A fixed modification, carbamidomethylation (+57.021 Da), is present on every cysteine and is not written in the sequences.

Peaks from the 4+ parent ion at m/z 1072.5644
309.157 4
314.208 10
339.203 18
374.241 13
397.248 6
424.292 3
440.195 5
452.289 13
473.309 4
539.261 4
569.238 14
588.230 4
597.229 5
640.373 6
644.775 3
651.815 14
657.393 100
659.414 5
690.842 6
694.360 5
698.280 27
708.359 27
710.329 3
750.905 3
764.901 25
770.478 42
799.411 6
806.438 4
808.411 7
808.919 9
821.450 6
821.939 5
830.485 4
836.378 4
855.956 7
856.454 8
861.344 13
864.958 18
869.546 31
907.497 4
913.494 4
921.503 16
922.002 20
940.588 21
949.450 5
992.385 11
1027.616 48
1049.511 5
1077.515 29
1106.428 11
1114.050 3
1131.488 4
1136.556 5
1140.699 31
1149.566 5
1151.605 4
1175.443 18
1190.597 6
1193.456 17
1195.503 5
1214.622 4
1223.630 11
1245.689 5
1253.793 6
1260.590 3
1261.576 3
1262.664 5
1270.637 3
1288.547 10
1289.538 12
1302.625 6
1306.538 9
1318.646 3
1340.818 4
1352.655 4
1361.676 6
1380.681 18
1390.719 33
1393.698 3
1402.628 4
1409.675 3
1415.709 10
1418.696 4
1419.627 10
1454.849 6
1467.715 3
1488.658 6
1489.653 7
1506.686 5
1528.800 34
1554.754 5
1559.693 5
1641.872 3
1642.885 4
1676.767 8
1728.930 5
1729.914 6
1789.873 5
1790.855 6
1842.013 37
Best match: none found
Neutral mass: 4286.228 Da

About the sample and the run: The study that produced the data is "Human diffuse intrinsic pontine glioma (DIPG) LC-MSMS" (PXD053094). The specimen is from Homo sapiens. The proteins were cleaved with trypsin. Precursors were fragmented using HCD; instrument: Q Exactive HF.